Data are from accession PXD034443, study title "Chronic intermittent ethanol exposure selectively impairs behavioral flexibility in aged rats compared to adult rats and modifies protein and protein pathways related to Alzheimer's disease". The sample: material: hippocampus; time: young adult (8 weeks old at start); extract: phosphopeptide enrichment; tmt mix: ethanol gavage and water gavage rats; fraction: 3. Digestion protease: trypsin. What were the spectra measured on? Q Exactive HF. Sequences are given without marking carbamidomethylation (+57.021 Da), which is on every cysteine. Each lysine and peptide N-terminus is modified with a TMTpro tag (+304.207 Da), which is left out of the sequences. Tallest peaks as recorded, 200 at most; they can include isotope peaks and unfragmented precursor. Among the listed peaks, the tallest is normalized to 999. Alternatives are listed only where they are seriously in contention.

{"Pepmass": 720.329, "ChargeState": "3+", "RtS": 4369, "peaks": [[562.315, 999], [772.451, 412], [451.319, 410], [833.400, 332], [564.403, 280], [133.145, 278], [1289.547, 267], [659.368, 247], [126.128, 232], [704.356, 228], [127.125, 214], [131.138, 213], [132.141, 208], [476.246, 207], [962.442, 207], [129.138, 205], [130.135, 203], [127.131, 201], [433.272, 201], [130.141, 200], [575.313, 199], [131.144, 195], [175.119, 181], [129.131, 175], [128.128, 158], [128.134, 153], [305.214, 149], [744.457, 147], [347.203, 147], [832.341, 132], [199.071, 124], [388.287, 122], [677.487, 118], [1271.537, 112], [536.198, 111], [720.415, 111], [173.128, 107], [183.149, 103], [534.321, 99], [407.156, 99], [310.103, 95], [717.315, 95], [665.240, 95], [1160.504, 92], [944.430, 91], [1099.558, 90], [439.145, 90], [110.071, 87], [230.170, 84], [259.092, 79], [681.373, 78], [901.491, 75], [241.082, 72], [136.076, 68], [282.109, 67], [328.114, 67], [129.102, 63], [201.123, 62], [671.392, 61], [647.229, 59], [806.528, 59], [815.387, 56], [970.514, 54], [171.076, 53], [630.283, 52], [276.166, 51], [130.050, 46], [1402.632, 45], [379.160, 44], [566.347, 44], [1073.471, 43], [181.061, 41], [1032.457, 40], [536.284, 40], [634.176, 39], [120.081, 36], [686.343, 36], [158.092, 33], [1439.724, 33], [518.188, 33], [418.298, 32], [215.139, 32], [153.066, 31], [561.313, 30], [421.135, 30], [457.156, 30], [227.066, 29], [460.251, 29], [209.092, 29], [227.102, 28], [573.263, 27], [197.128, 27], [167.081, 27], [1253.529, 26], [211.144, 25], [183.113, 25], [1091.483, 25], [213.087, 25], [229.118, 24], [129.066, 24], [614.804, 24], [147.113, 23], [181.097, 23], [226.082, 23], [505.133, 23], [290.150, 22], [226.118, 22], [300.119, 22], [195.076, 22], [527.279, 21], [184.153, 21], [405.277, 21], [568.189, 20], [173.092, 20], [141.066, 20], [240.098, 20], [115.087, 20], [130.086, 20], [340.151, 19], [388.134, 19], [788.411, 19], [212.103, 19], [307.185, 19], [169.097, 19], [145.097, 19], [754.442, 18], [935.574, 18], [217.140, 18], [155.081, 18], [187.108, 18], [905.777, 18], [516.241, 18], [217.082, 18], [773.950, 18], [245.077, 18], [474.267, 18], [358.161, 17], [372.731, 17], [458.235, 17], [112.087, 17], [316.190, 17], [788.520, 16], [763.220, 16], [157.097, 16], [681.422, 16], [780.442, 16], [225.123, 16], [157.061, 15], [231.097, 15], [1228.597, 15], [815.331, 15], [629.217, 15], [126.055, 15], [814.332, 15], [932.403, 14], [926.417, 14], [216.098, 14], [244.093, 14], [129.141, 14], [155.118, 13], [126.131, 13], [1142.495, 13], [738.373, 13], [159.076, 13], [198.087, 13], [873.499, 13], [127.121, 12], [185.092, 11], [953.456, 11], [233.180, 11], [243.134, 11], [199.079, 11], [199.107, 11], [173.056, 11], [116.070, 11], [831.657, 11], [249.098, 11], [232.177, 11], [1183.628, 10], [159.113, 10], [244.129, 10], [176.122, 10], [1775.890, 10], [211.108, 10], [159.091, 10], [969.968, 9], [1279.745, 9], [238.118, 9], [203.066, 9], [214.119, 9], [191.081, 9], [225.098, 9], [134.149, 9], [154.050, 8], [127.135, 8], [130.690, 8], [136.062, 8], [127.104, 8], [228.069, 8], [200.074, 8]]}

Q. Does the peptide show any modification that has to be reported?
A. Yes, it bears phosphorylation on S6.

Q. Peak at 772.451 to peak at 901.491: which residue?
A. The gap amounts to 129.040; the matching residue is glutamate (E) at residue mass 129.043.

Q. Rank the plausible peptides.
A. QEPIES[Phospho]EEEEVEATR (0.99)

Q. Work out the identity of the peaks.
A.
y1+	175.119
y2+	276.166
y3+	347.203
y4+	476.246
y5+	575.313
y6+	704.356
y7+	833.400
y8+	962.442
y9+	1091.483
b1+	433.272
b2+	562.315
b3+	659.368
b4+	772.451
b5+	901.491
y1-NH3+	158.092
y4-H2O+	458.235
y6-H2O+	686.343
y7-H2O+	815.387
y8-H2O+	944.430
y9-H2O+	1073.471
y10-H3PO4+	1160.504
y11-H3PO4+	1289.547
y12-H3PO4+	1402.632
b4-H2O+	754.442
b6-H3PO4+	970.514
b7-H3PO4+	1099.558
b8-H3PO4+	1228.597
a1+	405.277
a2+	534.321
a4+	744.457
a5+	873.499
internal AT-CO	145.097
internal AT-H2O	155.081
internal AT	173.092
internal PI-CO	183.149
internal EP-CO	199.107
internal EV-CO	201.123
internal EP-H2O	209.092
internal EV-H2O	211.108
internal PI	211.144
internal IE-CO	215.139
internal IE-H2O	225.123
internal EP	227.102
internal EV	229.118
internal EE-CO	231.097
internal EE-H2O	241.082
internal IE	243.134
internal EE	259.092
internal EEV-H2O	340.151
internal EEV	358.161
internal EEE	388.134
immonium R-NH3	112.087
cleaved tag	305.214
reporter	126.128
reporter	126.131
reporter	127.121
reporter	127.125
reporter	127.131
reporter	127.135
reporter	128.128
reporter	128.134
reporter	129.131
reporter	129.138
reporter	129.141
reporter	130.135
reporter	130.141
reporter	131.138
reporter	131.144
reporter	132.141
reporter	133.145
reporter	134.149
y1+ 13C	176.122
internal PI-CO 13C	184.153

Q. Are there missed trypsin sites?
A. Count: 0.

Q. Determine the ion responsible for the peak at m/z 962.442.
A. At m/z 962.442: y8+, corresponding to the last 8 residues (EEEVEATR), charge 1+.

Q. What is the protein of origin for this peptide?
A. Histone deacetylase 4 (Hdac4, Q99P99), residues 558 to 572.

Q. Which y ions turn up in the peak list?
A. y1, y2, y3, y4, y5, y6, y7, y8 and y9.